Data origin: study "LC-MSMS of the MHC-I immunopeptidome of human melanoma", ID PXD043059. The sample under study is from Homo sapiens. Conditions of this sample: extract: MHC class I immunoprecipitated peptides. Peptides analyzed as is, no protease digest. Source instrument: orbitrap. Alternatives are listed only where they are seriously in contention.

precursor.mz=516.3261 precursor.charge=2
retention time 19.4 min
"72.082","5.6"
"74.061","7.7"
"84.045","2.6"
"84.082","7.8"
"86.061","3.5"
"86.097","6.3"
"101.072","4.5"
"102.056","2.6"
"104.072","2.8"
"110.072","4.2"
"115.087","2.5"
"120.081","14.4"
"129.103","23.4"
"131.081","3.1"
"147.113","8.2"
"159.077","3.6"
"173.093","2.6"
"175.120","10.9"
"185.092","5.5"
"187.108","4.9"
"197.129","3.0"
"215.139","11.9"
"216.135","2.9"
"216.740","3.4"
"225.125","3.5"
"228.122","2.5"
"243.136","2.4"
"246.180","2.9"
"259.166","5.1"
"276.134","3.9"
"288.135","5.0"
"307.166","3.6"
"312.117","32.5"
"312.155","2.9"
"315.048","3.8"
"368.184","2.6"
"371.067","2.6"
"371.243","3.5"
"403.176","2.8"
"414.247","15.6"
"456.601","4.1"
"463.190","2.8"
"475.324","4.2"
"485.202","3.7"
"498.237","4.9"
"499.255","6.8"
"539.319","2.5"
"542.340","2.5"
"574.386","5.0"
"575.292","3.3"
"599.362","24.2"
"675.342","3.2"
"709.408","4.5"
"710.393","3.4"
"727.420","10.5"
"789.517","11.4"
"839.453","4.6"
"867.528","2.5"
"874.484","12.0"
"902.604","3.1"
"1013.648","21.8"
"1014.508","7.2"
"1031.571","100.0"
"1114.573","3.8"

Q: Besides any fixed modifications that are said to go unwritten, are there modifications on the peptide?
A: Nope.

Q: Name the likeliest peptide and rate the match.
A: ELSKVTKVK (0.99)

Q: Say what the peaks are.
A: y1-H2O = 129.103; a2 = 215.139; y7 = 789.517; y1 = 147.113; immonium K-NH3 = 84.082; immonium T = 74.061; immonium L/I = 86.097; immonium V = 72.082; y5 = 574.386; y4 = 475.324; b2-H2O = 225.125; y8 = 902.604; y2 = 246.180; b3-H2O = 312.155; immonium E-H2O = 84.045; a1 = 102.056; b8-H2O = 867.528; b5-H2O = 539.319; b2 = 243.136

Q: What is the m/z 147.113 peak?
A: What appears at m/z 147.113 is y1, namely the last residue (K), charge 1+.